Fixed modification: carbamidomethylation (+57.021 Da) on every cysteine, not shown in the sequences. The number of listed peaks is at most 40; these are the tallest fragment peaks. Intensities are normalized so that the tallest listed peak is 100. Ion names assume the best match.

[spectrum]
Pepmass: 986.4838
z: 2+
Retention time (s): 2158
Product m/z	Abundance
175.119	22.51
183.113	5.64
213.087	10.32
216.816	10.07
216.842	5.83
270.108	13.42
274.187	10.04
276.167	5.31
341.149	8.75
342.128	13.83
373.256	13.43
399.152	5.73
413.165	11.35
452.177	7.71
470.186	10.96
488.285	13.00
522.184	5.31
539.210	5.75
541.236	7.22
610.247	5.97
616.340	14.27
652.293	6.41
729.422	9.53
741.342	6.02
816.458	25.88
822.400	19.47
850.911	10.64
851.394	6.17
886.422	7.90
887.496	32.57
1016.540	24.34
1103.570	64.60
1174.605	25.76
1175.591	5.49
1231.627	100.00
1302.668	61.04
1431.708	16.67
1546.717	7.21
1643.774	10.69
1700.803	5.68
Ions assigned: 175.12 -> y_1 +R | 274.19 -> y_2 +V | 373.26 -> y_3 +V | 488.29 -> y_4 +D | 616.34 -> y_5 +Q | 729.42 -> y_6 +L | 816.46 -> y_7 +S | 887.50 -> y_8 +A | 1016.54 -> y_9 +E | 1103.57 -> y_10 +S | 1174.61 -> y_11 +A | 1231.63 -> y_12 +G | 1302.67 -> y_13 +A | 1431.71 -> y_14 +E | 1546.72 -> y_15 +D | 1643.77 -> y_16 +P | 822.40 -> y_16++ | 1700.80 -> y_17 +G | 850.91 -> y_17++ | 886.42 -> y_18++ +A | 741.34 -> b_8 | 183.11 -> b_2-H2O | 652.29 -> b_7-H2O | 851.39 -> b_10-H2O | 213.09 -> internal-PD | 270.11 -> internal-GPD | 341.15 -> internal-AGPD | 342.13 -> internal-PDE | 399.15 -> internal-GPDE | 413.17 -> internal-PDEA | 470.19 -> internal-PDEAG
Sequence: LSAGPDEAGASEASLQDVVR
Assignment confidence: confident
Close rivals: nothing close
Chemical formula: C81H134N24O33; Monoisotopic mass: 1970.9545 Da; Precursor mass error: -0.7 ppm; Cleavages seen: 18 of 19; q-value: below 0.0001; Order not shown by the fragments: L1-S2

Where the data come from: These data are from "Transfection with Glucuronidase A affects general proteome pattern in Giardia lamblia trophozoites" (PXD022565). In terms of species, the sample is from Giardia duodenalis assemblage B. Experimental condition: strain: WBC6; material: trophozoites; genotype: wild type (untransfected); medium: modified TYI-S-33. Proteins were cut into peptides with trypsin. Spectra were recorded on Q Exactive HF using HCD fragmentation.